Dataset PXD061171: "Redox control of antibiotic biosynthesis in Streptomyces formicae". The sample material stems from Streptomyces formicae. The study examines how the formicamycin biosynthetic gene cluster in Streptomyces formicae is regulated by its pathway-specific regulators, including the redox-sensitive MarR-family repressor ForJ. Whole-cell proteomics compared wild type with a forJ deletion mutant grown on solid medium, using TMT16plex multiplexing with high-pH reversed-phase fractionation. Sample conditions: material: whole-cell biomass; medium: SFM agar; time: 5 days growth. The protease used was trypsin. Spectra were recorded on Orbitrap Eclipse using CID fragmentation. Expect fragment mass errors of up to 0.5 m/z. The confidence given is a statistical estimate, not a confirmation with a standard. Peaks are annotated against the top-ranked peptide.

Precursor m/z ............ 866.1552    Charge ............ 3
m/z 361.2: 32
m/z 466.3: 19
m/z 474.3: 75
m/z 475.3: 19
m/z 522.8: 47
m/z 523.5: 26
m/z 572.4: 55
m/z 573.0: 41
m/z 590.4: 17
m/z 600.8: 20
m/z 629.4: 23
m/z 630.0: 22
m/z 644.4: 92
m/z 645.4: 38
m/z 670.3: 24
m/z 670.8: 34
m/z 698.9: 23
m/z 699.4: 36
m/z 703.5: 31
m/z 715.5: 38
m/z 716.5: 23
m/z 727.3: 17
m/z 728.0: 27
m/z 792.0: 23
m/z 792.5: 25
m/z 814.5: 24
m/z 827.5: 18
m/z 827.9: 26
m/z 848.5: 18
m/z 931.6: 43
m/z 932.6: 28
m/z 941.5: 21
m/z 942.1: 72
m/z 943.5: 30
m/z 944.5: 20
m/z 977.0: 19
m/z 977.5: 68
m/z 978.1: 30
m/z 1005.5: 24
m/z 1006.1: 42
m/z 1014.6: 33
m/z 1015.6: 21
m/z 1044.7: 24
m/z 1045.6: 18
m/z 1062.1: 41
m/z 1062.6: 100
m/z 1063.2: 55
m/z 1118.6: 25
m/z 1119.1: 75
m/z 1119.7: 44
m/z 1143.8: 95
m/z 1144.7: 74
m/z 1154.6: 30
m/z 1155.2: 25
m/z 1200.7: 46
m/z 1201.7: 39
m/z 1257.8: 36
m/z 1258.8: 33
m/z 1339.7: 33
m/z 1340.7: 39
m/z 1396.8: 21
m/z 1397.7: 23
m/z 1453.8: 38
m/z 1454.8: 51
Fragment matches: 361.2: y3 +ADR, 474.3: y4 +L, 644.4: y6 +GL, 715.5: y7 +A, 814.5: y8 +V, 943.5: y9 +E, 1014.6: y10 +A, 1339.7: y13 +PDL, 670.8: y13++, 1396.8: y14 +G, 698.9: y14++, 1453.8: y15 +G, 727.3: y15++, 590.4: b3 +[TMTpro]-VDA, 703.5: b4 +I, 931.6: b6 +LD, 466.3: b6++, 1044.7: b7 +L, 1143.8: b8 +V, 1200.7: b9 +G, 1257.8: b10 +G, 629.4: b10++, 792.5: b13++ +PDL, 827.9: b14++ +A, 941.5: b16++ +EV, 977.5: b17++ +A, 1005.5: b18++ +G, 1062.6: b19++ +L, 1119.1: b20++ +L, 1154.6: b21++ +A, 572.4: b3-H2O or b8++, 475.3: y4 isotope, 645.4: y6 isotope, 716.5: y7 isotope, 932.6: b6 isotope, 944.5: y9 isotope, 1015.6: y10 isotope, 1045.6: b7 isotope, 1144.7: b8 isotope, 1201.7: b9 isotope, 1258.8: b10 isotope
Top candidate: [TMTpro]-VDAILDLVGGPDLAEVAGLLADR [very strong]
PTMs: a TMTpro tag on the N-terminus
Elemental formula: C109[13C]7H195N27[15N]2O37
Theoretical neutral mass: 2595.4444 Da
Error: -0.3 ppm
Intensity explained: 67%
Backbone bonds with an ion: 16 of 22
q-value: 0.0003